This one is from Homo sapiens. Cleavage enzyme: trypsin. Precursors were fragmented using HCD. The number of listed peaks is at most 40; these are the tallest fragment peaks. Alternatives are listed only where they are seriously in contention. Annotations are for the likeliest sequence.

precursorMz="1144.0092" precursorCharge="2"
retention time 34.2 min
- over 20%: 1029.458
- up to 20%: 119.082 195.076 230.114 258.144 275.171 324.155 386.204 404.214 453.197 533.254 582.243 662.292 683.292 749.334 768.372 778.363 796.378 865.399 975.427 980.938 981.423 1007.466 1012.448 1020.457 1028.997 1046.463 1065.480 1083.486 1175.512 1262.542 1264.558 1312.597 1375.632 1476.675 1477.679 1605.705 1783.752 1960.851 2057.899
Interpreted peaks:
275.171: y2 +QK
404.214: y3 +E
533.254: y4 +E
662.292: y5 +E
749.334: y6 +S
975.427: y8 +PE
1046.463: y9 +A
1175.512: y10 +Q(+0.98)
1262.542: y11 +S
1375.632: y12 +L
1476.675: y13 +T
1605.705: y14 +E
1960.851: y17 +PEE
980.938: y17++
2057.899: y18 +P
1029.458: y18++
230.114: b2 +TQ
1312.597: b12
258.144: y2-NH3
386.204: y3-H2O
1020.457: y18-H2O++
1007.466: b9-H2O
324.155: internal-PPE
453.197: internal-PPEE
582.243: internal-PPEEE
683.292: internal-PPEEET
1477.679: y13 M+1
Peptide call: TQPPEEETLSQ(+0.98)APESEEEQK
Estimated confidence: very strong
Other candidates: nothing close
Mods: deamidation on Q11; Precursor error: +0.7 ppm; Matched intensity: 86%; Protein: Rho guanine nucleotide exchange factor 25 (ARHGEF25, Q86VW2); Protein's organism: Homo sapiens; Measured neutral mass: 2286.004 Da; Order not fixed by the main ion series: T1-Q2, P4-E6, P13-E14, Q19-K20